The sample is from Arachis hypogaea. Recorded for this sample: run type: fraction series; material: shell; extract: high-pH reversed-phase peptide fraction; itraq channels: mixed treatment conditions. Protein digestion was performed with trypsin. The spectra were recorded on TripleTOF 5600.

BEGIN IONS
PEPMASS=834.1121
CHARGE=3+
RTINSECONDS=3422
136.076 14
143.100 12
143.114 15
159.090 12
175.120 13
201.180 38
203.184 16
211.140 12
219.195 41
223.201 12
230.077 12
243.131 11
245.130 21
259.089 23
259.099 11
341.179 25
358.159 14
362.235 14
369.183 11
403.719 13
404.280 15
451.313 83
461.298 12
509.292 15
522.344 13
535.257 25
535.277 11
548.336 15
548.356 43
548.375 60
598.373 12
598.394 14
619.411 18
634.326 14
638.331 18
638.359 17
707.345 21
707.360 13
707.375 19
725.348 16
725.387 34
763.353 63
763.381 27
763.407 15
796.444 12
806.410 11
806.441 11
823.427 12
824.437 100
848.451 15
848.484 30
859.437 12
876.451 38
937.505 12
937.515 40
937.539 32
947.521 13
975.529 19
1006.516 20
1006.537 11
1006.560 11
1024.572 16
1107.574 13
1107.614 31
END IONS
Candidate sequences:
#1 [+304.2054]-GFESVLSTLEDAVNDAPK[+304.2054], confident
Modified residues: an iTRAQ 8-plex tag on the N-terminus and an iTRAQ 8-plex tag on K18
Molecular formula: C96[13C]14H178N26[15N]2O37
Monoisotopic mass: 2499.3318 Da
Precursor mass error: -6.9 ppm
Intensity explained: 34%
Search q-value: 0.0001
Residues whose order the peaks leave open: F2-E3, T8-V13, N14-D15
Assignments:
mz,ion
362.235,b_1
451.313,y_1
548.375,y_2
619.411,y_3
638.359,b_3
707.360,b_4-18
725.387,b_4
806.441,b_5-18
824.437,b_5
848.484,y_5
937.539,b_6
1006.560,b_7-18
1024.572,b_7
1107.614,b_8-18